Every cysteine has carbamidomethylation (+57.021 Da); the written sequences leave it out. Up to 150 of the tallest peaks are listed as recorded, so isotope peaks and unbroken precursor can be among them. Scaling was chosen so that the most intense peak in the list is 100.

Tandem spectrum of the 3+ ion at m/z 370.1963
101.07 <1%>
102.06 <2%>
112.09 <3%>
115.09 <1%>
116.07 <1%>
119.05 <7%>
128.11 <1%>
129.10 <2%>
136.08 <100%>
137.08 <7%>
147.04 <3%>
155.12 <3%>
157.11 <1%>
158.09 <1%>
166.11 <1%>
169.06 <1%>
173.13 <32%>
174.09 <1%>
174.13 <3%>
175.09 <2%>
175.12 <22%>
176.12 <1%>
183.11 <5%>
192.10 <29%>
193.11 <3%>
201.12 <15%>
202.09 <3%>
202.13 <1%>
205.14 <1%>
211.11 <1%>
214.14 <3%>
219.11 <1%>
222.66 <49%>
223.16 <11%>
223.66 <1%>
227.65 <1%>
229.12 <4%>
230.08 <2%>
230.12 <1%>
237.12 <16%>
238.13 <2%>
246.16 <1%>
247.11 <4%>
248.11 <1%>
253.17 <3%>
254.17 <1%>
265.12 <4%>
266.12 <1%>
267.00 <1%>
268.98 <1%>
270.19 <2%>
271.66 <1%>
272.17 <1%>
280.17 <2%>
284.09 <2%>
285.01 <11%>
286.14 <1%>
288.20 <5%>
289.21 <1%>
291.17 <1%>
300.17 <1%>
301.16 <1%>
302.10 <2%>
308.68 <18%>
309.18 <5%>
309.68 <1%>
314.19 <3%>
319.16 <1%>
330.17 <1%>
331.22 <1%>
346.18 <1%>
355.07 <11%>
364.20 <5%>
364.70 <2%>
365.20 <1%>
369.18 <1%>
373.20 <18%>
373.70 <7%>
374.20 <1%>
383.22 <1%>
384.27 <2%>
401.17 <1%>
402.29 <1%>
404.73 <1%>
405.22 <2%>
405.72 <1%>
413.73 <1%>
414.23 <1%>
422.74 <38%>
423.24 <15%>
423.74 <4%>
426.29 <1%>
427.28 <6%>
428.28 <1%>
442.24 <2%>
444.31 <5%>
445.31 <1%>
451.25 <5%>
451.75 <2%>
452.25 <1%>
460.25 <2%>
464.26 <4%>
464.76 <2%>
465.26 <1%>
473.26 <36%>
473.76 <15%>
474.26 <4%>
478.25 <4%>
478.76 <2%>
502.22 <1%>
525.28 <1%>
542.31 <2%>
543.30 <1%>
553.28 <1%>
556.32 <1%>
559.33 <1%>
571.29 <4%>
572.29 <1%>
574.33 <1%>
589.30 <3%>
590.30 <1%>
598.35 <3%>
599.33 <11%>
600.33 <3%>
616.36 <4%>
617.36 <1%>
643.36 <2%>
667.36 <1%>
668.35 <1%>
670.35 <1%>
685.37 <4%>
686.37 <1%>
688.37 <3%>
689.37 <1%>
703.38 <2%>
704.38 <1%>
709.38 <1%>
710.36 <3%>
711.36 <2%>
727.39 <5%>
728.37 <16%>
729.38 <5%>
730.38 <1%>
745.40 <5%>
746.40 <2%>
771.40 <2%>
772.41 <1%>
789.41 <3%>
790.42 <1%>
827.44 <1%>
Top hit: YTVEGDLRR
Reliability: 99%
Calculated monoisotopic mass: 1107.5673 Da | Error: -0.2 ppm | Matched intensity: 77% | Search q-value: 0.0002 | Observed mass: 1107.567 Da | Order not fixed by the main ion series: none
Peaks accounted for: y1 (175.12) | y2 (331.22) | y2^2 (166.11) | y3 (444.31) | y3^2 (222.66) | y4 (559.33) | y4^2 (280.17) | y5 (616.36) | y5^2 (308.68) | y6 (745.40) | y6^2 (373.20) | y7^2 (422.74) | y8^2 (473.26) | b2 (265.12) | y1-18 (157.11) | y1-17 (158.09) | y2-17 (314.19) | y3-18 (426.29) | y3-17 (427.28) | y3-17^2 (214.14) | y4-17 (542.31) | y4-17^2 (271.66) | y5-18 (598.35) | y5-17 (599.33) | y5-17^2 (300.17) | y6-18 (727.39) | y6-17 (728.37) | y7-17 (827.44) | y7-18^2 (413.73) | y7-17^2 (414.23) | y8-18^2 (464.26) | b2-18 (247.11) | b3-18 (346.18) | a2 (237.12) | precursor-18^3 (364.20) | internal-TV-28 (173.13) | internal-TV-18 (183.11) | internal-TV (201.12) | internal-VE-18 (211.11) | internal-VE (229.12) | internal-LR (270.19) | internal-EGD-18 (284.09) | internal-VEG (286.14) | internal-EGD (302.10) | internal-TVE (330.17) | internal-VEGD (401.17) | internal-GDLR (442.24) | imm E (102.06) | imm R-17 (112.09) | imm Y (136.08) | imm Y+i (137.08) | internal-TV-28+i (174.13) | y1+i (176.12) | internal-TV+i (202.13) | y3^2+i (223.16) | y3^2+2i (223.66) | internal-VE+i (230.12) | a2+i (238.13) | b2-18+i (248.11) | b2+i (266.12) | y5^2+i (309.18) | y5^2+2i (309.68) | y6^2+i (373.70) | y6^2+2i (374.20) | y7^2+i (423.24) | y7^2+2i (423.74) | y3-17+i (428.28) | y3+i (445.31) | y8-18^2+i (464.76) | y8-18^2+2i (465.26) | y8^2+i (473.76) | y8^2+2i (474.26) | y5-17+i (600.33) | y5+i (617.36) | y6-17+i (729.38) | y6-17+2i (730.38) | y6+i (746.40)

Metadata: Derived from Vibrio cholerae O1 biovar El Tor str. N16961. Recorded for this sample: strain: N16961; material: membrane fraction; fraction: gel band 10. The protein sample was treated with trypsin for digestion. Instrument of acquisition: Orbitrap Fusion Lumos.